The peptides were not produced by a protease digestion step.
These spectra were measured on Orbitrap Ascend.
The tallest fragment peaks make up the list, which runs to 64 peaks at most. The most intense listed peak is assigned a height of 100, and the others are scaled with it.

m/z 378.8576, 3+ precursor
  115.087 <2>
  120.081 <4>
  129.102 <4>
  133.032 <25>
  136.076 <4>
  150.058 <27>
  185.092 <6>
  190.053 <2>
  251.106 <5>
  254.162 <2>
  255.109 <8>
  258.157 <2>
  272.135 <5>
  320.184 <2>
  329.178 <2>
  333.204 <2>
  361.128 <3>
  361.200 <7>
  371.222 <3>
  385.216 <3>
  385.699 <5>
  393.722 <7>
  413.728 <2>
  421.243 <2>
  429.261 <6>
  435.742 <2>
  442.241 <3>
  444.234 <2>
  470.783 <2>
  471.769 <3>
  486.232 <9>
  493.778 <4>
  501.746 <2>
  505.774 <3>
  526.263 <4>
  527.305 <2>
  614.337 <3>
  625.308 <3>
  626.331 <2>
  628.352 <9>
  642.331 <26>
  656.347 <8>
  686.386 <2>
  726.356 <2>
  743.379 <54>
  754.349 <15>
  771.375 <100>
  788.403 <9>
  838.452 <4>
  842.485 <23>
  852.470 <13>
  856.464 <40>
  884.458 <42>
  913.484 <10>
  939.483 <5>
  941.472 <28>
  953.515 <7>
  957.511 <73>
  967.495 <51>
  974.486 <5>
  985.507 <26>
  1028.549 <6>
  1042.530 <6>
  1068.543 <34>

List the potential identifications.
DRVDREITM
Conf.: 0.99

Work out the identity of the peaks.
150.058 y1
251.106 y2
272.135 b2
486.232 b4
642.331 b5
771.375 b6
884.458 b7
985.507 b8
255.109 b2-NH3
625.308 b5-NH3
754.349 b6-NH3
967.495 b8-H2O
614.337 a5
743.379 a6
856.464 a7
957.511 a8
527.305 internal RVDR